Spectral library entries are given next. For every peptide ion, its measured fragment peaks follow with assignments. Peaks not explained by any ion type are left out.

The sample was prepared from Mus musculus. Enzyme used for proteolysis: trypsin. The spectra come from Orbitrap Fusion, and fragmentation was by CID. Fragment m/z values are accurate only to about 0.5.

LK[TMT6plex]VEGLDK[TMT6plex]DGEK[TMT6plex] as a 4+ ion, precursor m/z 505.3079
#1 350.35: 23.5 <b4++>
#2 376.37: 94.0 <y1>
#3 377.41: 21.5 <y1 13C>
#4 448.36: 54.3 <b8+++>
#5 471.43: 56.1 <b2>
#6 562.29: 22.4 <y3>
#7 570.61: 28.6 <b3>
#8 575.40: 41.7 <y6++>
#9 660.73: 100.0 <y8++>
#10 677.46: 19.9 <y4>
#11 725.20: 29.1 <y9++>
Posterior probability: 99%

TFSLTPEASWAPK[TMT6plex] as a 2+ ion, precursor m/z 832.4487
#1 376.44: 18.1 <y1>
#2 473.47: 100.0 <y2>
#3 474.41: 21.5 <y2 13C>
#4 532.39: 19.6 <b5-H2O>
#5 533.40: 7.6 <b5-H2O 13C>
#6 544.42: 45.6 <y3>
#7 545.42: 13.2 <y3 13C>
#8 550.31: 20.1 <b5>
#9 551.34: 8.1 <b5 13C>
#10 608.59: 9.9 <y9++>
#11 730.42: 18.6 <y4>
#12 731.46: 11.5 <y4 13C>
#13 776.49: 6.0 <b7>
#14 817.39: 22.6 <y5>
#15 818.53: 13.8 <y5 13C>
#16 823.66: 27.8 <parent-H2O++>
#17 888.54: 5.4 <y6>
#18 1096.53: 11.0 <y8-H2O>
#19 1097.67: 8.9 <y8-H2O 13C>
#20 1102.39: 7.5 <b10-H2O>
#21 1114.50: 81.9 <y8>
#22 1115.48: 65.4 <y8 13C>
#23 1120.33: 11.0 <b10>
#24 1121.40: 8.8 <b10 13C>
#25 1191.44: 21.8 <b11>
#26 1192.36: 20.0 <b11 13C>
Posterior probability: 99%